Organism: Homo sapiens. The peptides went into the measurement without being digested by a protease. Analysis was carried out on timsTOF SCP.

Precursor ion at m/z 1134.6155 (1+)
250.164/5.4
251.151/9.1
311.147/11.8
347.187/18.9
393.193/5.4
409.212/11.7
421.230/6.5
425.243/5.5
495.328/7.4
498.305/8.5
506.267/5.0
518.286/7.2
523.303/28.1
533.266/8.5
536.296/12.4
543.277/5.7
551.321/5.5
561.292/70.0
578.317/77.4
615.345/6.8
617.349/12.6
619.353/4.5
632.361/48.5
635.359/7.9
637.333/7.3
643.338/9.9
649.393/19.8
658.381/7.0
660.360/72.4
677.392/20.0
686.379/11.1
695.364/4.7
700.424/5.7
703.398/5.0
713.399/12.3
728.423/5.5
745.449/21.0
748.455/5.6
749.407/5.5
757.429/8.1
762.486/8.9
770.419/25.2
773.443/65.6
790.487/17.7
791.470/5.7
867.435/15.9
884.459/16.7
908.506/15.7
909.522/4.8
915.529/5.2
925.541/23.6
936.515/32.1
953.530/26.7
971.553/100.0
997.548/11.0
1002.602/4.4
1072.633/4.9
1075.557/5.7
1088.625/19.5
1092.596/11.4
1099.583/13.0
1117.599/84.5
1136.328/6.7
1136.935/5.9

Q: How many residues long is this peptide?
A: The peptide has 9 residues.

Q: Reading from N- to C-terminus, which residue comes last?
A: Tyrosine (Y)

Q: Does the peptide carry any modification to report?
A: No modification to report.

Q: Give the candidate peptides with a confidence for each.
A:
* HINGRVLYY: 99%

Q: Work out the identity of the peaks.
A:
| m/z | ion |
|---|---|
| 251.151 | b2 |
| 561.292 | b5-NH3 |
| 578.317 | b5 |
| 649.393 | a6 |
| 660.360 | b6-NH3 |
| 677.392 | b6 |
| 713.399 | y5 |
| 770.419 | y6 |
| 773.443 | b7-NH3 |
| 867.435 | y7-NH3 |
| 884.459 | y7 |
| 925.541 | a8 |
| 936.515 | b8-NH3 |
| 953.530 | b8 |
| 997.548 | y8 |

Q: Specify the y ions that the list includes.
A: y5, y6, y7 and y8.

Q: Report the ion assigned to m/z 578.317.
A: The ion at m/z 578.317 is b5, corresponding to the first 5 residues (HINGR), charge 1+.